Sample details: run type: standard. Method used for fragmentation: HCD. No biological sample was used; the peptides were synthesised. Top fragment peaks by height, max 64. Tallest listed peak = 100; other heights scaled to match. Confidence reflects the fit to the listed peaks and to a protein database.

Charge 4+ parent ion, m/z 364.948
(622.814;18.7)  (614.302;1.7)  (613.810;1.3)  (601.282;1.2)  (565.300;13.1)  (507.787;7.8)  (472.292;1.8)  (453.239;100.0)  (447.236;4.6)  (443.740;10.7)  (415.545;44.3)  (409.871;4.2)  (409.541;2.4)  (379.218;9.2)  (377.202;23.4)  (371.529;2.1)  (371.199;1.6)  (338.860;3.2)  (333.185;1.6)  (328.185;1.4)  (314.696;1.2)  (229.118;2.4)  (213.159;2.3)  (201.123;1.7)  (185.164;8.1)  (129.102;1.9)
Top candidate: VLDDKEERPSLR
Confidence: near certain
Modifications: none; Molecular formula: C61H105N19O22; Monoisotopic mass: 1455.7682 Da; Observed mass: 1455.763 Da; Order taken from the database: P9-R12
Fragment annotation:
m/z 185.164: a2
m/z 201.123: int(SL)
m/z 213.159: b2
m/z 229.118: int(LD)
m/z 314.696: y5(2+)
m/z 328.185: b3
m/z 338.860: y8(3+)
m/z 377.202: y9(3+)
m/z 379.218: y6(2+)
m/z 415.545: y10(3+)
m/z 443.740: y7(2+)
m/z 453.239: y11(3+)
m/z 472.292: y4
m/z 507.787: y8(2+)
m/z 565.300: y9(2+)
m/z 613.810: y10-H2O(2+)
m/z 614.302: y10-NH3(2+)
m/z 622.814: y10(2+)